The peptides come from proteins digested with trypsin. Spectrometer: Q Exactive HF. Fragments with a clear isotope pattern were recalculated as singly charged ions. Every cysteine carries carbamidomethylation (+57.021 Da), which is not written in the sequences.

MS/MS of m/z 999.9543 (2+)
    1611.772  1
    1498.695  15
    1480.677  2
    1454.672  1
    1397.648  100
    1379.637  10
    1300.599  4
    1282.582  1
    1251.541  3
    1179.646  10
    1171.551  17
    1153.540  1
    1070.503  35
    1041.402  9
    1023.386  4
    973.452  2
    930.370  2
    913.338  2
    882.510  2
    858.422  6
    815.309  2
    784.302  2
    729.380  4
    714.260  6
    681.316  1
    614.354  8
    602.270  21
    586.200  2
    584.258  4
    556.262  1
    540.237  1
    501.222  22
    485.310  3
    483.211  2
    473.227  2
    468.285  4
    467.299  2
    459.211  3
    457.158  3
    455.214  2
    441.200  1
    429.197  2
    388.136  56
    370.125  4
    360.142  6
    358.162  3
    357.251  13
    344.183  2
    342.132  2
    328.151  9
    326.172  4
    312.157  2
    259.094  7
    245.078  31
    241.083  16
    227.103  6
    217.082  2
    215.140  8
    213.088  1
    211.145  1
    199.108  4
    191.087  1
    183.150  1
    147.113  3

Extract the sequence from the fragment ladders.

Given a precursor m/z of 999.9543 and a charge of 2+, the neutral mass equals 1997.894 Da.

y ladder, read from the C-terminal end, beginning with water plus a proton (19.018):
y1 147.113: +128.095 = K
y3 357.251: +210.138 = a mass that would fit L/I + P
y4 485.310: +128.059 = Q
y5 614.354: +129.044 = E
y6 729.380: +115.026 = D
y7 858.422: +129.042 = E
y8 973.452: +115.030 = D
y9 1070.503: +97.051 = P
y10 1171.551: +101.048 = T
y11 1300.599: +129.048 = E
y12 1397.648: +97.049 = P
y13 1498.695: +101.047 = T
y14 1611.772: +113.077 = L/I
Delta (MH+ - last y): 387.13 = residues left unassigned

b ladder from the N-terminus, baseline proton = 1.007:
b2 259.094: +258.087 = possibly E + E
b3 388.136: +129.042 = E
b4 501.222: +113.086 = L/I
b5 602.270: +101.048 = T

The steps fix <258.087>ELTPETPDEDEQ<210.138>K, where a mass stands for residues that they leave open. I and L are not distinguished.

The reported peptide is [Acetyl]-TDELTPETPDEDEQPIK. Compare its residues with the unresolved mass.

258.087: [Acetyl]-TD, 258.085 by calculation
210.138: PI, 210.137 by calculation
The peptide's calculated mass is 1997.895 Da.

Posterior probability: 99%
Identified fragments:
147.113  y1
357.251  y3
485.310  y4
614.354  y5
729.380  y6
858.422  y7
973.452  y8
1070.503  y9
1171.551  y10
1300.599  y11
1397.648  y12
1498.695  y13
1611.772  y14
259.094  b2
388.136  b3
501.222  b4
602.270  b5
467.299  y4-H2O
468.285  y4-NH3
1153.540  y10-H2O
1282.582  y11-H2O
1379.637  y12-H2O
1480.677  y13-H2O
241.083  b2-H2O
370.125  b3-H2O
483.211  b4-H2O
584.258  b5-H2O
681.316  b6-H2O
360.142  a3
473.227  a4
183.150  internal PI-CO
199.108  internal TP
211.145  internal PI
213.088  internal PD
215.140  internal LT
217.082  internal DE-CO
227.103  internal PE
245.078  internal DE
326.172  internal ELT-H2O
328.151  internal TPE
342.132  internal PDE
344.183  internal ELT
358.162  internal DEL
429.197  internal TPET
457.158  internal PDED
459.211  internal DELT
586.200  internal PDEDE
714.260  internal PDEDEQ